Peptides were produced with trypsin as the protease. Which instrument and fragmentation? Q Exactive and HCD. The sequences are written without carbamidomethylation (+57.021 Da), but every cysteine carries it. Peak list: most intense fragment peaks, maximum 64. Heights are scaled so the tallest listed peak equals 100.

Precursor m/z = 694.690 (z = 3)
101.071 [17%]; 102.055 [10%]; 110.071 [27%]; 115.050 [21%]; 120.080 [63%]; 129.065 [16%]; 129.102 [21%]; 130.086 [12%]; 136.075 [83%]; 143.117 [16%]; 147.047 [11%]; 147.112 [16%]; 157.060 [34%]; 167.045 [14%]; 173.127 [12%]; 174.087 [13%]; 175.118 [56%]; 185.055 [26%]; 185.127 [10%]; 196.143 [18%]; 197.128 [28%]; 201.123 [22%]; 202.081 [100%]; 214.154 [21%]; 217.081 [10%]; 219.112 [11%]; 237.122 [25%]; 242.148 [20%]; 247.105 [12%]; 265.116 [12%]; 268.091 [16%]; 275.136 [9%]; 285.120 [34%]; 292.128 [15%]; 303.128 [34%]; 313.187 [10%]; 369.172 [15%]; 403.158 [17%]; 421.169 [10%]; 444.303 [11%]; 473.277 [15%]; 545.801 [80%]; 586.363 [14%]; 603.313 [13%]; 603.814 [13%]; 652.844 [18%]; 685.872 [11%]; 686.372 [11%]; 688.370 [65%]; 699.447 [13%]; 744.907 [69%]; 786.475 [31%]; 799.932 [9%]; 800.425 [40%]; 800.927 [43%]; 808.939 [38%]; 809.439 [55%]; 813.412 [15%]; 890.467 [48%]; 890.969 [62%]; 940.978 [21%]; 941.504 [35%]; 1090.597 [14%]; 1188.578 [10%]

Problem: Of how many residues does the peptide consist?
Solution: Number of residues: 17.

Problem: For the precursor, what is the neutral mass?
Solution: 2081.048 Da [(m/z − 1.00728) × 3].

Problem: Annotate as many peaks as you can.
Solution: b2 202.081, imm(Y) 136.075, y8^2 545.801, y12^2 744.907, y11^2 688.370, imm(F) 120.080, y14^2 iso1 890.969, y1 175.118, y13^2 iso1 809.439, y14^2 890.467, y13-17^2 iso1 800.927, y13-17^2 800.425, y13^2 808.939, b3 303.128, b3-18 285.120, b2-17 185.055, int. TY-28 237.122, int. QL-28 214.154, int. QL 242.148, y10^2 652.844, imm(Q) 101.071, int. YQ 292.128, y6-17 813.412, y8 1090.597, a2 174.087, y9^2 iso1 603.814, y9^2 603.313, int. TY-18 247.105, int. TY 265.116, y3 444.303, int. LA 185.127, imm(E) 102.055, int. QLA 313.187, y13-18^2 799.932, a3 275.136

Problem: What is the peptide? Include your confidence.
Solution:
1) SNTYQLAVDFLQEEIRR	0.99

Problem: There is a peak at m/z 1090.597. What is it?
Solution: Assignment for m/z 1090.597: y8, i.e. the last 8 residues (FLQEEIRR), charge 1+.

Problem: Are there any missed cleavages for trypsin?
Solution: Missed cleavages: 1; C-terminal to R16.

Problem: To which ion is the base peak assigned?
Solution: Peak at m/z 202.081, assigned b2: the first 2 residues (SN), charge 1+.